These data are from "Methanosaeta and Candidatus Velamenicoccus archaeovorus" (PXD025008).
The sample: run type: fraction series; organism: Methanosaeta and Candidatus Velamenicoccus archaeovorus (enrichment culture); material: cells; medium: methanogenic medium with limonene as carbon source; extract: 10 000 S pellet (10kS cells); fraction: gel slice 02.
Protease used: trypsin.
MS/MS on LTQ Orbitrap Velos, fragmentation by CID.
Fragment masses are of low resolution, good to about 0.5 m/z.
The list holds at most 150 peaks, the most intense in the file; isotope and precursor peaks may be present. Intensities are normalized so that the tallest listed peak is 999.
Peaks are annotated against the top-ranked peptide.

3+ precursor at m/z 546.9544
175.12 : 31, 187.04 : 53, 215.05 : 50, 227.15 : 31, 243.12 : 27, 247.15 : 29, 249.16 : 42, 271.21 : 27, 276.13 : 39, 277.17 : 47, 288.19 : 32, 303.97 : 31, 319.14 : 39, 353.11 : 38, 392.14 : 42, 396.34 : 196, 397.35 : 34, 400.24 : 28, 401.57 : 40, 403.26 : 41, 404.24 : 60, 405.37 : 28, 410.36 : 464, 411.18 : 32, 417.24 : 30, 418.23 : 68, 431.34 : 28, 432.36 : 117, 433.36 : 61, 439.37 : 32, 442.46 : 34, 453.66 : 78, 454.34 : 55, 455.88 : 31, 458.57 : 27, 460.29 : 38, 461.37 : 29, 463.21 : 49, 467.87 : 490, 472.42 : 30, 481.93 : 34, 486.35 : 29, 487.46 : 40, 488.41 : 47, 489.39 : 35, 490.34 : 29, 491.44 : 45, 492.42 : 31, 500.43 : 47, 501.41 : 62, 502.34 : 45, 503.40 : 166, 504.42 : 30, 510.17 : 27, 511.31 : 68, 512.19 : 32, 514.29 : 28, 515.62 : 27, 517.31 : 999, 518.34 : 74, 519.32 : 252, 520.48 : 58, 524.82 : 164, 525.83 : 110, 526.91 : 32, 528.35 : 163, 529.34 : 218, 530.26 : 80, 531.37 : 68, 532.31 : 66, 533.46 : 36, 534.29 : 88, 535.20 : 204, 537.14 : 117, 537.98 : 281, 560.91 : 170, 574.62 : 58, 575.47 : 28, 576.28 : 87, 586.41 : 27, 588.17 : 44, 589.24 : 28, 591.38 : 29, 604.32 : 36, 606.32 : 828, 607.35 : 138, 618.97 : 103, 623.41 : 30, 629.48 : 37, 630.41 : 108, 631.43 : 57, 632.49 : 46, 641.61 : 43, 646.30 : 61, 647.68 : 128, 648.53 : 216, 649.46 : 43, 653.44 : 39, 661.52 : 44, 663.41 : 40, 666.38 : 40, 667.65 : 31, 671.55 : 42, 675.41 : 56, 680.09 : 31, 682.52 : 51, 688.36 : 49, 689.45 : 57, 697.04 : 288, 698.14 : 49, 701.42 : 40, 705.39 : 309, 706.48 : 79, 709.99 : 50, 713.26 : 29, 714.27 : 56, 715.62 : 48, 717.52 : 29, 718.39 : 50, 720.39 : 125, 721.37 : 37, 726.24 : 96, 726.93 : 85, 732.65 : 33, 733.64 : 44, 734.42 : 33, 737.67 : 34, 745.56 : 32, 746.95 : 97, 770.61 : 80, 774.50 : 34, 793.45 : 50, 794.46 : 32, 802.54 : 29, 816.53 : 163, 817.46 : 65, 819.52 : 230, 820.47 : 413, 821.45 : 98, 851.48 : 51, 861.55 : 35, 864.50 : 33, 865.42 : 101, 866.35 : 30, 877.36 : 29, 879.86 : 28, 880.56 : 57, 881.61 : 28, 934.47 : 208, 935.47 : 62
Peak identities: 276.13 is y2 +EK, 432.36 is y4 +GV, 519.32 is y5 +S, 606.32 is y6 +S, 705.39 is y7 +V, 820.47 is y8 +D, 618.97 is y12^2, 697.04 is y13^2 +R, 247.15 is b2 +VF, 403.26 is b3 +R, 663.41 is b5 +PY, 720.39 is b6 +G, 819.52 is b7 +V, 410.36 is b7^2, 934.47 is b8 +D, 467.87 is b8^2, 517.31 is b9^2 +V, 560.91 is b10^2 +S, 746.95 is b14^2, 520.48 is y5 M+1, 607.35 is y6 M+1, 706.48 is y7 M+1, 721.37 is b6 M+1, 821.45 is y8 M+1, 935.47 is b8 M+1
Candidate peptides:
- VFRPYGVDVSSGVEK [99%]
Mods: none
Molecular formula: C74H115N19O23
Calculated monoisotopic mass: 1637.8413 Da
Precursor error: +0.0 ppm
Backbone bonds with an ion: 11 of 14
Neutral mass: 1637.841 Da